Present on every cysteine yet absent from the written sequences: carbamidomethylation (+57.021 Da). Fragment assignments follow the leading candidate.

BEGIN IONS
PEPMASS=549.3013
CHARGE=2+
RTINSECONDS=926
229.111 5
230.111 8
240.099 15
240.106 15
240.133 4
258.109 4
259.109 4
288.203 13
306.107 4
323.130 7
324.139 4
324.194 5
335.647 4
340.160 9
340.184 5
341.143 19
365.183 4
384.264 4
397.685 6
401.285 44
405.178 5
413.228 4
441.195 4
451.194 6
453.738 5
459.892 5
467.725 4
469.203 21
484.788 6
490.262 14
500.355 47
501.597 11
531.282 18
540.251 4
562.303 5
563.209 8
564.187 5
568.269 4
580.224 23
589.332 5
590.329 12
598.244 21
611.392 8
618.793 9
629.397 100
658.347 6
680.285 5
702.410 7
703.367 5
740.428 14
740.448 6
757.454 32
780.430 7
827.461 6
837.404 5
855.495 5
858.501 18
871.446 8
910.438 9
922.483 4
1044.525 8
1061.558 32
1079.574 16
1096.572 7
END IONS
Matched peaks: 629.397 (y5), 500.355 (y4), 401.285 (y3), 757.454 (y6), 598.244 (b5), 469.203 (b4), 341.143 (b3), 858.501 (y7), 240.099 (b2), 740.428 (y6-17), 288.203 (y2), 611.392 (y5-18), 230.111 (internal-QT), 323.130 (b3-18), 451.194 (b4-18), 680.285 (b6-17), 258.109 (internal-QE)
Assignment: (-17.03)-QQTQEVLLR
Probability correct: 99%
Mods: cyclisation to pyroglutamate on the N-terminus
Chemical formula: C47H80N14O16
Precursor error: +0.3 ppm
Share of listed intensity explained: 52%

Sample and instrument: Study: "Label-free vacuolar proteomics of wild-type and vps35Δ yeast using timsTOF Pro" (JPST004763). Sample origin: Saccharomyces cerevisiae. The sample: strain: BY4741; material: isolated vacuoles; genotype: wild type; time: stationary phase. Digestion protease: trypsin. Data were collected on timsTOF Pro.